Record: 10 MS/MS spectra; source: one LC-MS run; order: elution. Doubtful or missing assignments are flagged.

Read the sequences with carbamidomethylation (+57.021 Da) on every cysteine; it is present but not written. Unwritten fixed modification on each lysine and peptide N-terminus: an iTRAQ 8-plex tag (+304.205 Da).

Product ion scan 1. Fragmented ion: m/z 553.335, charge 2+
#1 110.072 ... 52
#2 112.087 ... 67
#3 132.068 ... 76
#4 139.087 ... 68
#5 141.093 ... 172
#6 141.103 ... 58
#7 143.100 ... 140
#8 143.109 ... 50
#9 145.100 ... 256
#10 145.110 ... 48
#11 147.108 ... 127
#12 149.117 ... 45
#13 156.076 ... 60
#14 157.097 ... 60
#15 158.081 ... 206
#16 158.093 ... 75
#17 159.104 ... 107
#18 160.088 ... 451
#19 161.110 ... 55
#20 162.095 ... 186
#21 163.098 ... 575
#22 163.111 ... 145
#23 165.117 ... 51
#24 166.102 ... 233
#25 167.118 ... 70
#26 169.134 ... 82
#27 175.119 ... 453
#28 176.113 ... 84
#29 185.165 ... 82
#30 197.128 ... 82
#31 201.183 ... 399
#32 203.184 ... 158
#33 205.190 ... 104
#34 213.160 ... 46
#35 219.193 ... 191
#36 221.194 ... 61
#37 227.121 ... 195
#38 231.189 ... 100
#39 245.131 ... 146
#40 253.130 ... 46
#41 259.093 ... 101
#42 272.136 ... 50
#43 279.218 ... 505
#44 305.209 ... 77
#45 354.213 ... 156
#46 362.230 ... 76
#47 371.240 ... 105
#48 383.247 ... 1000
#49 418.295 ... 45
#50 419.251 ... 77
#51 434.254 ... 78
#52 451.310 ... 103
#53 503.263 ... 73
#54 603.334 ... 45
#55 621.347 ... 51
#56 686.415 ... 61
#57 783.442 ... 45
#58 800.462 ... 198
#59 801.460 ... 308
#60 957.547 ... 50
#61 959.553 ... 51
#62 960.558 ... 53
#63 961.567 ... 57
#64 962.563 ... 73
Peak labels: 175.12: y(1) +R, 371.24: y(3) +PV, 686.42: y(6) +TTI, 419.25: b(1) +N, 621.35: b(3) +TT, 158.09: y(1)-NH3, 354.21: y(3)-NH3, 603.33: b(3)-H2O, 112.09: imm. R-NH3, 305.21: tag ion
Proposed peptide: NTTIPVR isolated at M+1
Estimated confidence: possible, 50%
Runners-up: other - possible, 50%

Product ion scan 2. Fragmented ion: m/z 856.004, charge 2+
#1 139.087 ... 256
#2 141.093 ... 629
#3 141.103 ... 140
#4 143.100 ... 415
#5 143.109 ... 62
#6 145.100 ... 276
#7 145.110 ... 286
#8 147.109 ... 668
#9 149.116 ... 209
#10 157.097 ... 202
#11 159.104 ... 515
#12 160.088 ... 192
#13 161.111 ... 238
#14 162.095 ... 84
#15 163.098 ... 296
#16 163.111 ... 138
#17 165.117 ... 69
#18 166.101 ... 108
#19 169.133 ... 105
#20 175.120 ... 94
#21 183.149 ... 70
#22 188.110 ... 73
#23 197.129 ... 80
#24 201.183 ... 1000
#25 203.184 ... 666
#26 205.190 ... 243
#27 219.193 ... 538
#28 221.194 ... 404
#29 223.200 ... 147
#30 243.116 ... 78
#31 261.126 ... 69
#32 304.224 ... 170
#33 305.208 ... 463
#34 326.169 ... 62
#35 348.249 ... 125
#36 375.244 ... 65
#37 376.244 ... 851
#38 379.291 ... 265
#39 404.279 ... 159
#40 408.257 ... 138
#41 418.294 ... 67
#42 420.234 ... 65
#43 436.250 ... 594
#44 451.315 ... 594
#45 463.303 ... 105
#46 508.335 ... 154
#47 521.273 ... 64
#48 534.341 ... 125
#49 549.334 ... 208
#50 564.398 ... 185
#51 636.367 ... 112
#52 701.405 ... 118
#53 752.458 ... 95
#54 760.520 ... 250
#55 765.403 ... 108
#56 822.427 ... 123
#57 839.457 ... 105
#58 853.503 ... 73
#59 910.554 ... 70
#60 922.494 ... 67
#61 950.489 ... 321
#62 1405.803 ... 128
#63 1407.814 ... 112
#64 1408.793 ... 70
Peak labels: 451.32: y(1) +K, 564.40: y(2) +L, 760.52: y(4) +PV, 436.25: b(1) +M, 549.33: b(2) +L, 636.37: b(3) +S, 765.40: b(4) +E, 822.43: b(5) +G, 950.49: b(6) +Q, 408.26: a(1), 922.49: a(6), 305.21: tag ion
Proposed peptide: MLSEGQPVLK isolated at M+1
Estimated confidence: confident, 99%

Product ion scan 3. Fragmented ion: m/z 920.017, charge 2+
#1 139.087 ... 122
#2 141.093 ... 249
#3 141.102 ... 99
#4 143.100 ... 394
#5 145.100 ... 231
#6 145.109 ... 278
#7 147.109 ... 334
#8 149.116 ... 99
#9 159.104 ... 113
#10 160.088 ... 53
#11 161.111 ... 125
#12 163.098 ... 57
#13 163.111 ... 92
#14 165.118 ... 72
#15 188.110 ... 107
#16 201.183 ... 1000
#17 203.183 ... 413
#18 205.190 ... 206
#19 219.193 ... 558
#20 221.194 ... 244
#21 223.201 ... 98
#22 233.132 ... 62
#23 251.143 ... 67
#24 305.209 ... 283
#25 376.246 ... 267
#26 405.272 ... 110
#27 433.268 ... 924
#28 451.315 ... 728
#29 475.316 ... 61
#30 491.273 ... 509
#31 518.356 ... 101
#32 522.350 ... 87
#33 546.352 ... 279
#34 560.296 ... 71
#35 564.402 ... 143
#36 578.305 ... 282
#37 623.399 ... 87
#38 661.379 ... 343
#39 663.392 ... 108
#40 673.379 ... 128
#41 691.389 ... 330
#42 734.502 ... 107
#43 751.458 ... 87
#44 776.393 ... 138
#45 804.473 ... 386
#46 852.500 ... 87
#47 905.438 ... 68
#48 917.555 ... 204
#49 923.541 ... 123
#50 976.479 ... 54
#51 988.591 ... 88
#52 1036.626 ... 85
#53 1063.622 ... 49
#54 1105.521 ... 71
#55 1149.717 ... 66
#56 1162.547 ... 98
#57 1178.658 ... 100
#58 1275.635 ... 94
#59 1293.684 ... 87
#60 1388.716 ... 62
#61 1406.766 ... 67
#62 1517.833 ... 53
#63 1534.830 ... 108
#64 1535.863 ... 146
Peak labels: 451.32: y(1) +K, 564.40: y(2) +L, 734.50: y(4) +GL, 1063.62: y(7) +EAE, 1178.66: y(8) +D, 1293.68: y(9) +N(+0.98), 1406.77: y(10) +L, 433.27: b(1) +Q, 546.35: b(2) +L, 661.38: b(3) +N(+0.98), 776.39: b(4) +D, 905.44: b(5) +E, 976.48: b(6) +A, 1105.52: b(7) +E, 1162.55: b(8) +G, 1275.64: b(9) +L, 1388.72: b(10) +L, 917.56: y(6)-NH3, 405.27: a(1), 518.36: a(2), 305.21: tag ion
Proposed peptide: QLN(+0.98)DEAEGLLK
Estimated confidence: confident, 99%

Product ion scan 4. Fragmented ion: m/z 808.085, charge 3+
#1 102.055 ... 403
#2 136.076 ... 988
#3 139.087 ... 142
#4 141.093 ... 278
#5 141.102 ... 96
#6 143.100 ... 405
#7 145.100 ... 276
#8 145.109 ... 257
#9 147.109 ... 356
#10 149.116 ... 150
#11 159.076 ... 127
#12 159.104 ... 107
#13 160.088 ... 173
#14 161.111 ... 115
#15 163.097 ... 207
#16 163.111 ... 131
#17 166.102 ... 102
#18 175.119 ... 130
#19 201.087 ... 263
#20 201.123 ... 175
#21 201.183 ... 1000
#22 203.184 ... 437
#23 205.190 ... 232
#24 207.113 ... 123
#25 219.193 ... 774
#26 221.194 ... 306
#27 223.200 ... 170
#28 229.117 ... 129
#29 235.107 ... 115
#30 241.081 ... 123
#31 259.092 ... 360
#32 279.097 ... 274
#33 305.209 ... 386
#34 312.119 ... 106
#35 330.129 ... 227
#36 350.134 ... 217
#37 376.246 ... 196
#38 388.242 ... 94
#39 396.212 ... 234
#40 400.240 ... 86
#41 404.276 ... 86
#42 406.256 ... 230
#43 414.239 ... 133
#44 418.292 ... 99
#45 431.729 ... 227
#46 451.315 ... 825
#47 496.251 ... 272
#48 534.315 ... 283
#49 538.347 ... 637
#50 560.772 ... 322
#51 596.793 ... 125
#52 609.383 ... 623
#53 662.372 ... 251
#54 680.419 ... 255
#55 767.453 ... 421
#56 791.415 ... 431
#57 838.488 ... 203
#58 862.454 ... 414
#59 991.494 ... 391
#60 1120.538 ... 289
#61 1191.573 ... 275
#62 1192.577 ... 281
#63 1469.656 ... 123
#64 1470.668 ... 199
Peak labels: 451.32: y(1) +K, 538.35: y(2) +S, 609.38: y(3) +A, 680.42: y(4) +A, 767.45: y(5) +S, 838.49: y(6) +A, 406.26: b(1) +T, 534.32: b(2) +Q, 662.37: b(3) +Q, 791.42: b(4) +E, 862.45: b(5) +A, 991.49: b(6) +E, 1120.54: b(7) +E, 1191.57: b(8) +A, 1469.66: b(10) +YD, 312.12: internal EAE-H2O, 330.13: internal EAE, 350.13: internal AYD, 102.06: imm. E, 136.08: imm. Y, 305.21: tag ion, 1192.58: b(8) isotope, 1470.67: b(10) isotope
Proposed peptide: TQQEAEEAYDLASAASK isolated at M+2
Estimated confidence: confident, 99%

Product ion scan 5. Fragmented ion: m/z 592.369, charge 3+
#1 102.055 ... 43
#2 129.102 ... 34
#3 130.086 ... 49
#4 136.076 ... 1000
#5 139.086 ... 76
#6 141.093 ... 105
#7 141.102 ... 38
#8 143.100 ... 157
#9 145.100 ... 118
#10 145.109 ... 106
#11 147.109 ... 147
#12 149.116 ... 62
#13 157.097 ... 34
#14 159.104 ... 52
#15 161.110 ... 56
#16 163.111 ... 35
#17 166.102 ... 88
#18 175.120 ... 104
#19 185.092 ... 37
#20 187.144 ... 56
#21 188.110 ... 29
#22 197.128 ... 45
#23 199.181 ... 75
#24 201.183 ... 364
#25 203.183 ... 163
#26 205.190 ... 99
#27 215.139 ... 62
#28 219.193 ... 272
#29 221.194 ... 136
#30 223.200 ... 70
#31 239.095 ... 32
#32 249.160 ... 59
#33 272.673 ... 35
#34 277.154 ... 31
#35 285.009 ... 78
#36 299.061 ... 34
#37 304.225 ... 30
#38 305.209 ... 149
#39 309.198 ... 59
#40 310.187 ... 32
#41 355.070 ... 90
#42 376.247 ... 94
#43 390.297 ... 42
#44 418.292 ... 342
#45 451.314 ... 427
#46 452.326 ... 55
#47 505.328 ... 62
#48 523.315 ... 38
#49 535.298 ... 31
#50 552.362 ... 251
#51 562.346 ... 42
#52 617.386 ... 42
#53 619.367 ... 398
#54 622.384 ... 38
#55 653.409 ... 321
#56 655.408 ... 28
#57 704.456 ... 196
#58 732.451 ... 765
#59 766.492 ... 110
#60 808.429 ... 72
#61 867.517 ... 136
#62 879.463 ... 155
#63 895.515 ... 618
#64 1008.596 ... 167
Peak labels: 451.31: y(1) +K, 552.36: y(2) +T, 653.41: y(3) +T, 766.49: y(4) +I, 418.29: b(1) +I, 505.33: b(2) +S, 562.35: b(3) +G, 619.37: b(4) +G, 732.45: b(5) +L, 895.52: b(6) +Y, 1008.60: b(7) +I, 390.30: a(1), 704.46: a(5), 867.52: a(6), 187.14: internal IT-CO, 197.13: internal IT-H2O, 215.14: internal IT, 249.16: internal LY-CO, 277.15: internal LY, 136.08: imm. Y, 305.21: tag ion
Proposed peptide: ISGGLYIITTK isolated at M+1
Estimated confidence: confident, 99%

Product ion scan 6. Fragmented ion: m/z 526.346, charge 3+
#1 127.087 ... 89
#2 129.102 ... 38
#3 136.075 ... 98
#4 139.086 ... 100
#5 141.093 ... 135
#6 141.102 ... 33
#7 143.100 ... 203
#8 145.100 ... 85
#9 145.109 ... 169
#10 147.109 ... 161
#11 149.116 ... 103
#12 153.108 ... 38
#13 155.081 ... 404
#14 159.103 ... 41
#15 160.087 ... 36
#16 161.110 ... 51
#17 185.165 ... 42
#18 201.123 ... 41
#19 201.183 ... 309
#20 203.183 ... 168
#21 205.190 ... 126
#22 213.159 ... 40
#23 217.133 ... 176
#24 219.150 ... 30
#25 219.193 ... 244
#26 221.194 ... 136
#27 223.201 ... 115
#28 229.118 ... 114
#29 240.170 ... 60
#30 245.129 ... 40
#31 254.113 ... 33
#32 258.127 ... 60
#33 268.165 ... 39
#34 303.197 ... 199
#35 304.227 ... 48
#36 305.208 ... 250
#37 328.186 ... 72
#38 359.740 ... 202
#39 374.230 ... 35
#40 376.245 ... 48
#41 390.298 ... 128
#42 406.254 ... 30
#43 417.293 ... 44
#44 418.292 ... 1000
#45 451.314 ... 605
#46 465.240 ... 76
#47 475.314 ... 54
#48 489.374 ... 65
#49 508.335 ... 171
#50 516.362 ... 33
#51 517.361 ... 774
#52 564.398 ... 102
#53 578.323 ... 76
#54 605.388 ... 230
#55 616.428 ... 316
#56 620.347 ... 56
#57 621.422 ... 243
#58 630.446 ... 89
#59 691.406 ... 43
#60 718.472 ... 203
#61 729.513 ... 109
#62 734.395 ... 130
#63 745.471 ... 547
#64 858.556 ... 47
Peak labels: 451.31: y(1) +K, 564.40: y(2) +I, 621.42: y(3) +G, 718.47: y(4) +P, 359.74: y(4)^2+, 418.29: b(1) +I, 517.36: b(2) +V, 630.45: b(3) +I, 745.47: b(4) +D, 858.56: b(5) +L, 390.30: a(1), 489.37: a(2), 127.09: internal PG-CO, 155.08: internal PG, 185.17: internal VI-CO, 201.12: internal ID-CO, 213.16: internal VI, 229.12: internal ID, 268.17: internal LPG, 328.19: internal VID, 305.21: tag ion
Proposed peptide: IVIDLPGIK isolated at M+1
Estimated confidence: confident, 99%

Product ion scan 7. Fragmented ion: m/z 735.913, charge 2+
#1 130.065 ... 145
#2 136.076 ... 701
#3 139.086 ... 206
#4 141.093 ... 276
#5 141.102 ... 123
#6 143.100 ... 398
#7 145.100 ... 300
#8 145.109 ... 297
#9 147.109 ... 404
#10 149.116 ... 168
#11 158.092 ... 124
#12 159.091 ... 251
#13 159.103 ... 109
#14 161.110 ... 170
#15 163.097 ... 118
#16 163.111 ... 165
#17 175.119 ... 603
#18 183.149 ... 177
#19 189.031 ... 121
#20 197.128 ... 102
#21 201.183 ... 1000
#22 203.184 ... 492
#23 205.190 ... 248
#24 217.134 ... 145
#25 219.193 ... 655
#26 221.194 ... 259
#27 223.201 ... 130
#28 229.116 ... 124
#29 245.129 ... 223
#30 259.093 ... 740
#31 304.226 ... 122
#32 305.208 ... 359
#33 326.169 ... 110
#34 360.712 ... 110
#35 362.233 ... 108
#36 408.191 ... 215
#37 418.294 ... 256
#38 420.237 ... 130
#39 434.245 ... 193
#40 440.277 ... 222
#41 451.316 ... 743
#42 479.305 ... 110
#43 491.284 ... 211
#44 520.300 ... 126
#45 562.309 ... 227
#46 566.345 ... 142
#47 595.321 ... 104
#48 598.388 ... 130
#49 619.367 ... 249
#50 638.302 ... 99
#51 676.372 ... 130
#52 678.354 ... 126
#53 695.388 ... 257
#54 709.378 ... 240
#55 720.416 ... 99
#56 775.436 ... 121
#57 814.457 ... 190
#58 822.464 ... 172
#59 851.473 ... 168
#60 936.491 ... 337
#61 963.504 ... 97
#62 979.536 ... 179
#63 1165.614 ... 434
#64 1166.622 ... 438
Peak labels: 175.12: y(1) +R, 695.39: y(5), 851.47: y(7) +GV, 979.54: y(8) +Q, 676.37: b(3) +WQG, 775.44: b(4) +V, 158.09: y(1)-NH3, 678.35: y(5)-NH3, 408.19: internal PFY, 136.08: imm. Y, 159.09: imm. W
Proposed peptide: WQGVPFYLR isolated at M+1
Estimated confidence: likely, 80%
Runners-up: other - unlikely, 20%

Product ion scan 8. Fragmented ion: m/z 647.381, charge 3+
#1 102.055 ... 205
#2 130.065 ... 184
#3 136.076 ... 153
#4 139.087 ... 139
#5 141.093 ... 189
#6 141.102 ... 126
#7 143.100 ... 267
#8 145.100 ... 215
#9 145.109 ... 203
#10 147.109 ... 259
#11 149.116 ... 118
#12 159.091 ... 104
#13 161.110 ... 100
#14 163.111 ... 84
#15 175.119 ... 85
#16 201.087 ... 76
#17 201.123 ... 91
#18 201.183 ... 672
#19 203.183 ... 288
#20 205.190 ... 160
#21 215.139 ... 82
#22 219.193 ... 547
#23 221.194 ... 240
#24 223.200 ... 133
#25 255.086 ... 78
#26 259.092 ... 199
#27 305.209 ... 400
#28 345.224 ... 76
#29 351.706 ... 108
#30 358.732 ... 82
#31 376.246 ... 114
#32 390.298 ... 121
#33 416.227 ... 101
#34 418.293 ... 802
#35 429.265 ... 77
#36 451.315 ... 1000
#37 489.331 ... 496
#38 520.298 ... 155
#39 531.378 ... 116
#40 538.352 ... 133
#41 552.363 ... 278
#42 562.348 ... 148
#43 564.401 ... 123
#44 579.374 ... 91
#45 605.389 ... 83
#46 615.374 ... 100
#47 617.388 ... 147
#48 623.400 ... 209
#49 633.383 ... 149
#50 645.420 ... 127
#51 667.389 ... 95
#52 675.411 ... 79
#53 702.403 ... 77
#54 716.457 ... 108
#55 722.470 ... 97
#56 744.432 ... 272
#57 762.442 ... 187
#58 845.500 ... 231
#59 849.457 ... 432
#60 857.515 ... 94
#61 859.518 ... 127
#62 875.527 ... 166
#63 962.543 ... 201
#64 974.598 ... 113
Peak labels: 451.32: y(1) +K, 579.37: y(2) +Q, 520.30: b(2) +TN, 633.38: b(3) +L, 849.46: b(5) +SE, 962.54: b(6) +L, 562.35: y(2)-NH3, 615.37: b(3)-H2O, 702.40: b(4)-H2O, 605.39: a(3), 102.06: imm. E, 305.21: tag ion
Proposed peptide: TNLSELVADLQK isolated at M+1
Estimated confidence: confident, 99%

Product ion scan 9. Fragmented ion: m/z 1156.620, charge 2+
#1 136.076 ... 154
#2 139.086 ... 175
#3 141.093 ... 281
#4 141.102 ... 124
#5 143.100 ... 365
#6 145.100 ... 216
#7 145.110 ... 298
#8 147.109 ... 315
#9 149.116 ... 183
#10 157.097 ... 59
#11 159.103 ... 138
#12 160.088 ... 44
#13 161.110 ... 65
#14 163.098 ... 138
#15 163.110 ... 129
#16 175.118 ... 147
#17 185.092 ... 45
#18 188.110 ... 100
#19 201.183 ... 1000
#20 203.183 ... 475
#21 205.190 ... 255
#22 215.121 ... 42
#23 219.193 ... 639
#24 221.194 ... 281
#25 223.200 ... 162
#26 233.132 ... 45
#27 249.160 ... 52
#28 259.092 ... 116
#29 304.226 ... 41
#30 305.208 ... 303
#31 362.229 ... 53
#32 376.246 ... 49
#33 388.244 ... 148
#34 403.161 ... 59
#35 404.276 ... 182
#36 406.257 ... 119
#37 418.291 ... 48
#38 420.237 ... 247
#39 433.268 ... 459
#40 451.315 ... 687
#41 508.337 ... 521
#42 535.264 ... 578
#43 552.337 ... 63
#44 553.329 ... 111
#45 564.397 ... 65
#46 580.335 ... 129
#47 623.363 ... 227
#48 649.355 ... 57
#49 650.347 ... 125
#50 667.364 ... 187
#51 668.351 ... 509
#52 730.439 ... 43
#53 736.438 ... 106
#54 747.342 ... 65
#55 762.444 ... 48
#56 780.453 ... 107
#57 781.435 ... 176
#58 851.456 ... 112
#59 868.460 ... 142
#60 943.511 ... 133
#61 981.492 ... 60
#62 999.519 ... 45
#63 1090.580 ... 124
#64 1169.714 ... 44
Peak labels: 451.32: y(1) +K, 508.34: y(2) +G, 623.36: y(3) +N(+0.98), 736.44: y(4) +I, 433.27: b(1) +Q, 580.34: b(2) +F, 667.36: b(3) +S, 780.45: b(4) +I, 943.51: b(5) +Y, 1090.58: b(6) +F, 649.36: b(3)-H2O, 762.44: b(4)-H2O, 552.34: a(2), 136.08: imm. Y, 305.21: tag ion
Proposed peptide: QFSIYFLEENIN(+0.98)GK isolated at M+1
Estimated confidence: likely, 65%
Runners-up: QFSIYFLEEN(+0.98)IN(+0.98)GK - unlikely, 25%
Either deamidation, or the instrument picked a heavier isotope.

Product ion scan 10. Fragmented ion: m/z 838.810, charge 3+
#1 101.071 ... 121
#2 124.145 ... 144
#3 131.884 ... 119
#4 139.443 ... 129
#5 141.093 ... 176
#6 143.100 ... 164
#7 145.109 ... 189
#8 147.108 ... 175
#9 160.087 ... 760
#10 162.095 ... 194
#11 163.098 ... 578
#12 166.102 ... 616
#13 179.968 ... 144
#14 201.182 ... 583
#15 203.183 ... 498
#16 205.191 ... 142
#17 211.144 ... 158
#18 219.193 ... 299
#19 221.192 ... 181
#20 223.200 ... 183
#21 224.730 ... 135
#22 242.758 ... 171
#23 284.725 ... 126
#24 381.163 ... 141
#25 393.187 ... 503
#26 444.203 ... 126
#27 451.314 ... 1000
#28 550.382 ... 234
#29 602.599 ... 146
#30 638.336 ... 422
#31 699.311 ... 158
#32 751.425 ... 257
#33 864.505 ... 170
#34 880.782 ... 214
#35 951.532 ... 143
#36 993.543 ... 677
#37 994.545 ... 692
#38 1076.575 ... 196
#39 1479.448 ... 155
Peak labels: 451.31: y(1) +K, 550.38: y(2) +V, 638.34: b(3) +GFE, 751.43: b(4) +L, 864.51: b(5) +L, 993.54: b(6) +E, 994.55: b(6) isotope
Proposed peptide: GFELLEIALNSDNELVK isolated at M+2
Estimated confidence: probable, 85%
Runners-up: other - unlikely, 15%

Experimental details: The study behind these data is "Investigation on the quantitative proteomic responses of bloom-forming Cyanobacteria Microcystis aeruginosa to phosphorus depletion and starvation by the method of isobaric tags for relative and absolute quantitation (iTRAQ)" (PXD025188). Material from Microcystis aeruginosa was analysed. Sample details: strain: FACHB-905; material: cells; medium: BG-11 with varied phosphorus; time: 7 days; mixed conditions: phosphorus 5.4 mg/L (2 replicates), 0.054 mg/L (3 replicates), 0 mg/L (3 replicates); fraction: SCX fraction 5. Digestion of the proteins employed trypsin. Peptides were fragmented with HCD and the spectra were recorded on Q Exactive HF.